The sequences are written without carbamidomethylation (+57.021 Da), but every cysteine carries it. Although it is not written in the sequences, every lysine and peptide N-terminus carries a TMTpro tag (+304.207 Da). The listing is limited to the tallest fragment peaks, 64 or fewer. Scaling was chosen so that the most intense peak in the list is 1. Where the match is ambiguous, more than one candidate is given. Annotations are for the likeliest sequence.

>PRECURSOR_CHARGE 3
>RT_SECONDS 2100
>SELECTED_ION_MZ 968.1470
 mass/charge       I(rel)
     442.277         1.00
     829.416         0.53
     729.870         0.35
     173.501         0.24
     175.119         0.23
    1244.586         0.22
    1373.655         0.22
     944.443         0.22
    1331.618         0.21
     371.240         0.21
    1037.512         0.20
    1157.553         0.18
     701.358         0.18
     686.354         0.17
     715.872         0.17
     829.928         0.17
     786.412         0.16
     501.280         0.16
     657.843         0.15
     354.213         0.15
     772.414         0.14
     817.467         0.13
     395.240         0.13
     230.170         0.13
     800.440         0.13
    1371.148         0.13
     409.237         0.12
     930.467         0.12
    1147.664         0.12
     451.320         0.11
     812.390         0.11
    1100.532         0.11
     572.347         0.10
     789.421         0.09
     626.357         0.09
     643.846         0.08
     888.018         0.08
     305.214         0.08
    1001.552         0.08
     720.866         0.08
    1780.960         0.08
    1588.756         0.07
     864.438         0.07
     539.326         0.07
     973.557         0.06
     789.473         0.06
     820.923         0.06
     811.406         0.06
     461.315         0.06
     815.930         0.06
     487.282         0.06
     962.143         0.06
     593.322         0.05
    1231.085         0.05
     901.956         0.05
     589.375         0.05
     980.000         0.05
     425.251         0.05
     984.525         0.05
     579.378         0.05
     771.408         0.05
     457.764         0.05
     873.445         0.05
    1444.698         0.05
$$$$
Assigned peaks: 175.12 -> y1; 305.21 -> cleaved tag; 354.21 -> y3-NH3; 371.24 -> y3; 409.24 -> b4^2; 425.25 -> y4-NH3; 442.28 -> y4; 457.76 -> b5^2; 461.32 -> b1; 501.28 -> b6^2; 572.35 -> b2-NH3; 589.38 -> b2; 593.32 -> b8^2; 657.84 -> b9^2; 686.35 -> b10^2; 701.36 -> y7; 720.87 -> b11-H2O^2; 729.87 -> b11^2; 786.41 -> b12^2; 789.47 -> a4; 800.44 -> b4-NH3; 811.41 -> y8-H2O; 812.39 -> y8-NH3; 817.47 -> b4; 820.92 -> b13-H2O^2; 829.42 -> y8; 829.93 -> b13^2; 864.44 -> b14-H2O^2; 873.45 -> b14^2; 901.96 -> b15^2; 930.47 -> b16^2; 944.44 -> y9; 962.14 -> parent-H2O^3; 973.56 -> a6; 980.00 -> b17^2; 984.53 -> b6-NH3; 1001.55 -> b6; 1037.51 -> b18^2; 1100.53 -> y11; 1157.55 -> y12; 1231.09 -> b22^2; 1244.59 -> y13; 1331.62 -> y14; 1444.70 -> y15; 1588.76 -> y17
Plausible peptides:
1. RQPMPSPSEGSLSSGGVDQGSDAPVR, 99%
Error: -0.7 ppm
Share of listed intensity explained: 76%
Cleavages seen: 20 of 25
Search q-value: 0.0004
Protein: Serine/threonine-protein kinase MRCK alpha (Cdc42bpa, O54874)
Taxon: Rattus norvegicus
Precursor neutral mass: 2901.419 Da

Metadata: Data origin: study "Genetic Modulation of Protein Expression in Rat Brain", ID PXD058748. Species of origin: Rattus norvegicus. Sample conditions: material: whole brain. Enzymatic digestion was performed using trypsin. Instrument: Orbitrap Fusion, HCD.